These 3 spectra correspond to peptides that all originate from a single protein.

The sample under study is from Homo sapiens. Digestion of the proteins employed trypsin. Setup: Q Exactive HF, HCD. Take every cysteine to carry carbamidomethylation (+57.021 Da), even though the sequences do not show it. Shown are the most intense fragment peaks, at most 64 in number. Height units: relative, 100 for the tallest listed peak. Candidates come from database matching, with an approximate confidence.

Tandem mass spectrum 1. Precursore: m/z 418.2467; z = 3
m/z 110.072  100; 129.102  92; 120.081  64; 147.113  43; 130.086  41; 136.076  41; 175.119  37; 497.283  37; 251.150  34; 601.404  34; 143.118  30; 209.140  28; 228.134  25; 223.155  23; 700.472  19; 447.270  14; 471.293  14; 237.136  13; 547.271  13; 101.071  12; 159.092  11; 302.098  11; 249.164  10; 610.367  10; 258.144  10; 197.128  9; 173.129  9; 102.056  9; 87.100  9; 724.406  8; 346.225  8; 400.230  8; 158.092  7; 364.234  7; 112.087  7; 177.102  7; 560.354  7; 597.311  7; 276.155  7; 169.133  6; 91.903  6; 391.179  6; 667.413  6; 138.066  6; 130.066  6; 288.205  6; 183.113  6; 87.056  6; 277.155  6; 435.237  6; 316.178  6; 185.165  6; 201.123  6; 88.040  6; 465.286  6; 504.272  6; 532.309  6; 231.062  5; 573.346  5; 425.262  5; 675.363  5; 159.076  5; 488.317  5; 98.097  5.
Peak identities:
mz,ion
147.113,y1
547.271,y5
675.363,y6
251.150,b2
364.234,b3
465.286,b4
129.102,y1-H2O
130.086,y1-NH3
346.225,b3-H2O
447.270,b4-H2O
560.354,b5-H2O
223.155,a2
302.098,int(DDA)
88.040,immonium D
110.072,immonium H
Sequence: HLLTLKDDAVK
ID confidence: 99%
Not ruled out: n/a

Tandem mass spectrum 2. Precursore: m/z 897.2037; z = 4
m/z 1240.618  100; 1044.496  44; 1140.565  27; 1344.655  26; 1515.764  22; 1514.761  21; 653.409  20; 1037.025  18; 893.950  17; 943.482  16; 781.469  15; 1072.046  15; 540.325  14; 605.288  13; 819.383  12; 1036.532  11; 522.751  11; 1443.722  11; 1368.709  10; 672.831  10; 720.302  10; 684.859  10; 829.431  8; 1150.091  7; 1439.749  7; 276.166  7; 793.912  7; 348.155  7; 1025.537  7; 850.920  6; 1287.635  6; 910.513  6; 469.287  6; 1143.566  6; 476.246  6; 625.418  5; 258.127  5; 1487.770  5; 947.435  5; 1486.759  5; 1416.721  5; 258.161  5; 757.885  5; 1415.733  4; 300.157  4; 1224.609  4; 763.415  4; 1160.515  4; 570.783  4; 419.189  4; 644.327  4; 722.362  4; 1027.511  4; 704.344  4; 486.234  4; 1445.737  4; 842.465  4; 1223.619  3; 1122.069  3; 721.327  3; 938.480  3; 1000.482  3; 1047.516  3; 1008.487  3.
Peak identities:
mz,ion
276.166,y2
476.246,y4
605.288,y5
819.383,y7
947.435,y8
1044.496,y9
522.751,y9 2+
1143.566,y10
1240.618,y11
1368.709,y12
684.859,y12 2+
1439.749,y13
793.912,y14 2+
829.431,y15 2+
893.950,y16 2+
943.482,y17 2+
1036.532,y18 2+
1072.046,y19 2+
1150.091,y21 2+
1223.619,y22 2+
469.287,b4
540.325,b5
653.409,b6
781.469,b7
910.513,b8
1025.537,b9
1140.565,b10
570.783,b10 2+
1287.635,b11
1344.655,b12
672.831,b12 2+
1443.722,b13
722.362,b13 2+
1514.761,b14
757.885,b14 2+
850.920,b15 2+
1027.511,y18-H2O 2+
625.418,a6
1415.733,a13
1486.759,a14
300.157,int(VEA)
348.155,int(EAF)
419.189,int(DFGV)
486.234,int(AWVE)
1487.770,a14 iso1
1515.764,b14 iso1
Sequence: RLAQALQEDDFGVAWVEAFAKPVPQVDEAETR
ID confidence: 99%
Not ruled out: n/a

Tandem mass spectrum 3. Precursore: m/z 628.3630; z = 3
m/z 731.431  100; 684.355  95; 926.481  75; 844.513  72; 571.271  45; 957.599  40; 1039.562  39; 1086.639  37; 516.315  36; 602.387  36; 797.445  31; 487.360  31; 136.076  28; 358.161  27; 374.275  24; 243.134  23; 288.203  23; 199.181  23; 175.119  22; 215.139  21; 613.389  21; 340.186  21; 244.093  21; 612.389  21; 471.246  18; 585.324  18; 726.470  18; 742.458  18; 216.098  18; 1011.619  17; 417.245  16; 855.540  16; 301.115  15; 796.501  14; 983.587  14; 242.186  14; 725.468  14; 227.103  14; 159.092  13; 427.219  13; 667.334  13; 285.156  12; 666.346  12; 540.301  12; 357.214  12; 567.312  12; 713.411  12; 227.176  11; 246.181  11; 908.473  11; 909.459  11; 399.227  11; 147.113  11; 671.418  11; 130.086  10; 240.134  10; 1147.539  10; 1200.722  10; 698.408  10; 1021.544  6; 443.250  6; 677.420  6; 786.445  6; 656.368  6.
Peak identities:
mz,ion
147.113,y1
246.181,y2
374.275,y3
487.360,y4
602.387,y5
731.431,y6
844.513,y7
957.599,y8
1086.639,y9
571.271,b5
684.355,b6
797.445,b7
399.227,b7 2+
926.481,b8
1039.562,b9
130.086,y1-NH3
713.411,y6-H2O
357.214,y6-H2O 2+
240.134,b2-H2O
666.346,b6-H2O
667.334,b6-NH3
908.473,b8-H2O
909.459,b8-NH3
1021.544,b9-H2O
199.181,int(LL-CO)
215.139,int(EL-CO)
227.103,int(PE)
227.176,int(LL)
242.186,int(LK)
243.134,int(EL)
340.186,int(PEL)
358.161,int(IED)
427.219,int(SPEL)
471.246,int(LIED)
Sequence: KESPELLELIEDLKVK
ID confidence: 99%
Not ruled out: n/a

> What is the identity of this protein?
Something about silencing protein 10 (UTP3, Q9NQZ2).

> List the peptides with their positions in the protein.
RLAQALQEDDFGVAWVEAFAKPVPQVDEAETR (171-202), KESPELLELIEDLKVK (221-236), HLLTLKDDAVK (324-334).

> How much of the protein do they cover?
Out of 479 residues, 59; that is 12%.